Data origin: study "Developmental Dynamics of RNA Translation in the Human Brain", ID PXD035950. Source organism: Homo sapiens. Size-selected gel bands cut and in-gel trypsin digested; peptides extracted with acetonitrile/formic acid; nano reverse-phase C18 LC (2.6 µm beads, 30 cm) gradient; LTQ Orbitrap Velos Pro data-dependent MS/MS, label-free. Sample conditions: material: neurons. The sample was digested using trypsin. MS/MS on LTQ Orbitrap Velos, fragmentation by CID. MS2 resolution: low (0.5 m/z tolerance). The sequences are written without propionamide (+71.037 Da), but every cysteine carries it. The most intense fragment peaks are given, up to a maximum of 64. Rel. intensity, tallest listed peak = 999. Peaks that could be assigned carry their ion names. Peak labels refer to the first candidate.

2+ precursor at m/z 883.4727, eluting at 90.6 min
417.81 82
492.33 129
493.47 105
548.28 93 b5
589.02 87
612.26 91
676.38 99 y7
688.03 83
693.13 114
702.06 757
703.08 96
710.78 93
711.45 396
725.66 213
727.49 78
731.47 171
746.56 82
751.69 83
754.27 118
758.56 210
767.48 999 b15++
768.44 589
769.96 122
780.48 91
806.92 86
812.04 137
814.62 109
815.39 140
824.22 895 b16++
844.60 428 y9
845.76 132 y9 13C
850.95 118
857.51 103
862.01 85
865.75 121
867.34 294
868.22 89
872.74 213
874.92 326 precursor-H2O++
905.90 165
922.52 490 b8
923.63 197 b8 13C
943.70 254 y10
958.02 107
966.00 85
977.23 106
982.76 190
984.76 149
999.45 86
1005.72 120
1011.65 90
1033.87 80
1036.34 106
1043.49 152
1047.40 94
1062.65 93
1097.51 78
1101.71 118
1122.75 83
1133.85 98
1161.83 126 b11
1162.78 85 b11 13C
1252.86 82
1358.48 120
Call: FAAEEFKVPAATSAIIT
Estimated confidence: 0.99
Alternative assignments: nothing close
PTMs: none
Elemental formula: C82H128N18O25
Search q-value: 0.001
Organism: Homo sapiens